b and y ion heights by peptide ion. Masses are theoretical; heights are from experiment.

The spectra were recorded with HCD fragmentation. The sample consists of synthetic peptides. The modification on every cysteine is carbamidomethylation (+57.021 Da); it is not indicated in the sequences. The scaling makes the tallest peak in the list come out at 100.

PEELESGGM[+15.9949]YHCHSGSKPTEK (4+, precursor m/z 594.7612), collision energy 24
147.113 12 y1
227.103 69 b2
356.145 35 b3
417.222 20 y8^2
423.200 9 y11^3
469.229 25 b4
474.256 10 y4
515.203 13 b13^3
526.566 5 y13^3
544.214 17 b14^3
545.573 8 y14^3
564.580 21 y15^3
565.767 12 y10^2
593.591 69 y16^3
598.272 21 b5
623.756 8 b11^2
634.296 18 y11^2
634.930 13 b17^3
636.605 45 y17^3
674.300 56 y18^3
715.828 18 y12^2
717.314 100 y19^3
743.977 32 b20^3
746.404 7 y7
760.328 37 y20^3
772.301 12 b13^2
846.367 8 y15^2
954.404 11 y17^2

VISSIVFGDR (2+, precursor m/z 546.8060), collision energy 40
175.119 100 y1
213.160 34 b2
297.156 8 y5^2
347.167 7 y3
397.214 6 y7^2
494.236 19 y4
593.304 22 y5
706.388 10 y6
793.420 9 y7
880.452 62 y8
993.536 6 y9

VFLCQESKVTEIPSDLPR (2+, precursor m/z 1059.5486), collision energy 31
175.119 14 y1
247.144 35 b2
272.172 18 y2
360.228 12 b3
385.256 51 y3
500.283 10 y4
684.367 100 y6
777.360 10 b6
797.452 30 y7
879.938 24 y15^2
926.494 15 y8
936.480 24 y16^2
992.487 6 b8
1010.014 10 y17^2
1027.542 93 y9
1091.555 21 b9
1126.610 51 y10
1254.705 22 y11
1321.646 11 b11
1341.737 45 y12
1434.730 10 b12
1470.780 18 y13
1598.838 7 y14
1758.869 10 y15
1871.953 6 y16

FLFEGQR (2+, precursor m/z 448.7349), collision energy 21
175.119 1 y1
261.160 33 b2
303.178 1 y2
318.659 9 y5^2
360.199 10 y3
375.201 2 y6^2
408.228 3 b3
489.242 15 y4
537.271 1 b4
594.292 1 b5
636.310 100 y5
722.351 1 b6
749.394 9 y6

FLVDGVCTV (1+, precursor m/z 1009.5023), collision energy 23
219.134 1 y2
261.160 7 b2
360.228 7 b3
379.165 42 y3
475.255 12 b4
478.233 5 y4
532.277 58 b5
535.254 14 y5
631.345 100 b6
650.281 42 y6
749.350 29 y7
791.376 39 b7
862.434 2 y8
892.423 35 b8

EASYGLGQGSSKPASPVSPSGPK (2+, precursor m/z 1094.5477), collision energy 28
244.166 7 y2
288.119 6 b3
301.187 13 y3
388.219 23 y4
485.272 53 y5
508.204 6 b5
572.304 28 y6
768.425 39 y8
784.407 27 y17^2
806.368 11 b8
840.949 13 y18^2
855.457 13 y9
869.460 23 y19^2
950.421 8 b10
950.992 19 y20^2
994.508 29 y21^2
1023.547 100 y11
1151.642 8 y12
1165.548 16 b12
1238.674 14 y13
1382.727 28 y15
1567.807 15 y17
1703.823 9 b18

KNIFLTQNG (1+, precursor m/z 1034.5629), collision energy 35
190.082 6 y2
243.145 63 b2
318.141 22 y3
356.229 97 b3
419.188 19 y4
503.298 100 b4
532.273 8 y5
616.382 88 b5
717.429 35 b6
845.488 14 b7

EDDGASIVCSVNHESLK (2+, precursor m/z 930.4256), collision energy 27
147.113 9 y1
260.197 6 y2
347.229 13 y3
417.125 5 b4
476.271 9 y4
488.162 16 b5
537.256 3 y9^2
575.194 16 b6
586.790 6 y10^2
613.330 14 y5
686.848 24 y12^2
688.278 13 b7
722.367 8 y13^2
727.373 24 y6
750.877 33 y14^2
787.347 8 b8
808.391 30 y15^2
826.442 9 y7
865.904 6 y16^2
913.474 39 y8
1073.504 87 y9
1172.573 100 y10
1285.657 24 y11
1372.689 34 y12
1513.622 5 b14
1713.738 4 b16